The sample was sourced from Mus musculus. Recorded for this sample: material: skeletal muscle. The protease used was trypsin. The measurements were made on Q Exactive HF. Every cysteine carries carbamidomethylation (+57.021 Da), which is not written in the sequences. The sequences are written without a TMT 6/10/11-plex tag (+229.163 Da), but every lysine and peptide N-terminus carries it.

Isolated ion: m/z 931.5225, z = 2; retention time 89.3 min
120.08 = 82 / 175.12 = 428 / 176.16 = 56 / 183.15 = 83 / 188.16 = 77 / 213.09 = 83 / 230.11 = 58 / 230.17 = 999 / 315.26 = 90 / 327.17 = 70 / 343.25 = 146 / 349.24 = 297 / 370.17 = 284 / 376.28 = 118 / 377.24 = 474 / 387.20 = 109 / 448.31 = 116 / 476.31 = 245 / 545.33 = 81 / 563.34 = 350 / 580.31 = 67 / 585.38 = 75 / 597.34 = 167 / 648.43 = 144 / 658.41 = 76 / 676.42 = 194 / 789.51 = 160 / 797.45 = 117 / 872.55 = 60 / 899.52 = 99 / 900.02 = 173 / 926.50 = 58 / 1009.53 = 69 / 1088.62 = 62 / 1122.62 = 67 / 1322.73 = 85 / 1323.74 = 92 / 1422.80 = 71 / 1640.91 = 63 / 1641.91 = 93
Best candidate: FVSILM[+15.9949]ESIPLPDR
Confidence: 99%
Lower-ranked matches: -
Mods: oxidation on M6; Formula: C82[13C]4H141N18[15N]O24S; Calculated monoisotopic mass: 1861.0222 Da; Precursor mass error: +4.4 ppm; Bonds covered: 10 of 13; Source protein: Purine nucleoside phosphorylase (Pnp, P23492); Position in protein: 274-287; Protein's organism: Mus musculus; Neutral mass: 1861.030 Da; Residues the ladder does not order: S8-I9, P10-L11, P12-D13
Peaks accounted for: {"Imm-F": 120.08, "y1": 175.12, "int PD": 213.09, "tag ion": 230.17, "a1": 349.24, "y3-NH3": 370.17, "b1": 377.24, "y3": 387.20, "a2": 448.31, "b2": 476.31, "b3-H2O": 545.33, "b3": 563.34, "y5-NH3": 580.31, "y5": 597.34, "a4": 648.43, "b4-H2O": 658.41, "b4": 676.42, "b5": 789.51, "y7": 797.45, "b6-CH4SO": 872.55, "precursor-CH4SO++": 899.52, "precursor-CH4SO++ M+1": 900.02, "y8": 926.50, "y9-CH4SO": 1009.53, "b8-CH4SO": 1088.62, "y10-CH4SO": 1122.62, "y12-CH4SO": 1322.73, "y12-CH4SO M+1": 1323.74}